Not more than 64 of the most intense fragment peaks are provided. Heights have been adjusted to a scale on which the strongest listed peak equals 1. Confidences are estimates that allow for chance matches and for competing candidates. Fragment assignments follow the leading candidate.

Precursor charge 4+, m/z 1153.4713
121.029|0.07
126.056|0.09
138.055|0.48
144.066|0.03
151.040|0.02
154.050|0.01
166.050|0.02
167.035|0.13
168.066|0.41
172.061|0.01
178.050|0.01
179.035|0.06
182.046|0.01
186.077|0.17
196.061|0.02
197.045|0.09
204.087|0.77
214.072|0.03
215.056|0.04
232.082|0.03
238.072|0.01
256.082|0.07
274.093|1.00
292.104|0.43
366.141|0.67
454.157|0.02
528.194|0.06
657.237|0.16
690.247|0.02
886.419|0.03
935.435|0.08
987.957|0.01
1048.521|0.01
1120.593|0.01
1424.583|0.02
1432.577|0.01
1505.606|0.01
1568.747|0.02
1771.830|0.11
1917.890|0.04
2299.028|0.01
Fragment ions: no ion series assigned
Suggested sequence: no confident match
Observed mass: 4609.856 Da

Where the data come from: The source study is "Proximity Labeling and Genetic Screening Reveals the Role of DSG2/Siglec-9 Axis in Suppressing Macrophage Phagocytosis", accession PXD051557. Taxonomy: Homo sapiens. Conditions of this sample: strain: A375 melanoma cell line; material: cells; extract: streptavidin enrichment of biotinylated proteins. Proteolytic enzyme: trypsin. MS/MS on Q Exactive, fragmentation by HCD.